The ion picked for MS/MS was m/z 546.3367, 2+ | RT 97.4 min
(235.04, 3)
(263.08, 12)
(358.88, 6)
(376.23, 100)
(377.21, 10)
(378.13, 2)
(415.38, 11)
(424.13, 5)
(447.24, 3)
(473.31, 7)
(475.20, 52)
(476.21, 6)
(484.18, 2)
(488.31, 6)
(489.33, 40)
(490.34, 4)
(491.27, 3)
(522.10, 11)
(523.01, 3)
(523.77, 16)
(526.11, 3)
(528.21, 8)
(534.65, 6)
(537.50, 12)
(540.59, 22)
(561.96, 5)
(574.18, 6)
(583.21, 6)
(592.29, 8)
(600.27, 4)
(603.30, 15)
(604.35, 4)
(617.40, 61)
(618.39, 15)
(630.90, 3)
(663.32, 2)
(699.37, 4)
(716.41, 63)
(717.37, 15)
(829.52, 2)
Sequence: DFLVQIK[TMT6plex]
Chance of being right: 98%
Lower-ranked matches: none close
Modified residues: a TMT 6/10/11-plex tag on K7 | Molecular formula: C49[13C]4H87N10[15N]O13 | Precursor mass error: -0.1 ppm | Explained intensity: 73% | Cleavages seen: 4 of 6 | Protein's organism: Homo sapiens
Matched peaks: y1 at 376.23, y4 or b6 at 716.41, y3 at 617.40, b4 at 475.20, y2 at 489.33, b5 at 603.30, y3+i at 618.39, b2 at 263.08, prec-H2O²⁺ at 537.50, y5²⁺ at 415.38, y1+i at 377.21, b4+i at 476.21, y2+i at 490.34, b5+i at 604.35, a4 at 447.24, a2 at 235.04, y5 at 829.52

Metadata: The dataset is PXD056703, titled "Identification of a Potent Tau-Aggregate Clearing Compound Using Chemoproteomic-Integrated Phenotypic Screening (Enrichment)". Organism of origin: Homo sapiens. The peptides result from digestion with trypsin. Instrument used: Orbitrap Fusion Lumos. Fragmentation used: CID. MS2 resolution: low (0.5 m/z tolerance).